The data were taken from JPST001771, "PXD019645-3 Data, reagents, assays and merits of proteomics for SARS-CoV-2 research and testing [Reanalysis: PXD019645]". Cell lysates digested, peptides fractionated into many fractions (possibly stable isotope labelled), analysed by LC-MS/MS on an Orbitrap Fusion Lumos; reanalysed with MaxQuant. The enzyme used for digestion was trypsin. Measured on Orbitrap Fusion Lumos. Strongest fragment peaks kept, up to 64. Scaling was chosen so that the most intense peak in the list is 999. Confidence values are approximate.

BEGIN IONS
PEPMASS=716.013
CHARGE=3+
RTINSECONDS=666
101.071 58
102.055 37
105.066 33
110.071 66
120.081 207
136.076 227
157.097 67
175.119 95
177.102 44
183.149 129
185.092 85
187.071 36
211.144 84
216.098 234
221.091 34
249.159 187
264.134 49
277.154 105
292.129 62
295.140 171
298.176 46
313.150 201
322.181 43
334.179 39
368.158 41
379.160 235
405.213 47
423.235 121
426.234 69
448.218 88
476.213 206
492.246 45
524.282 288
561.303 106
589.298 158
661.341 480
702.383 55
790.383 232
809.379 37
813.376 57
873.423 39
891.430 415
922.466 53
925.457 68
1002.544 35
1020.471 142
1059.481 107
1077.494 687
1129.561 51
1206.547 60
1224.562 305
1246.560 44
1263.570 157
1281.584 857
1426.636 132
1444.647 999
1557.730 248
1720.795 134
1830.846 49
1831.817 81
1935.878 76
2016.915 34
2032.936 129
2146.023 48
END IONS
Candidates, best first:
- LPSQYIYGFGETEHTTFR	0.60
- LPSQYLYGFGETEHTTFR	0.40
Neutral mass: 2145.017 Da
Peak labels, assuming the first:
101.071  Imm-Q
102.055  Imm-E
110.071  Imm-H
120.081  Imm-F
136.076  Imm-Y
157.097  int PS-CO
175.119  y1
183.149  a2
185.092  int PS
187.071  int GE
211.144  b2
216.098  int SQ
221.091  int YG
249.159  int YI-CO
264.134  int QY-CO
277.154  int YI
292.129  int QY
295.140  int PSQ-H2O
298.176  b3
313.150  int PSQ
334.179  int IYG
368.158  int YGF
379.160  int SQY
405.213  int QYI
423.235  y3
426.234  b4
476.213  int PSQY
492.246  int SQYI
524.282  y4
561.303  a5
589.298  b5
661.341  y5
702.383  b6
790.383  y6
873.423  y7-H2O
891.430  y7
922.466  b8
1020.471  y8
1059.481  y9-H2O
1077.494  y9
1206.547  y10-H2O
1224.562  y10
1263.570  y11-H2O
1281.584  y11
1426.636  y12-H2O
1444.647  y12
1557.730  y13
1720.795  y14
1830.846  y15-H2O
1831.817  y15-NH3
1935.878  y16
2032.936  y17
2146.023  precursor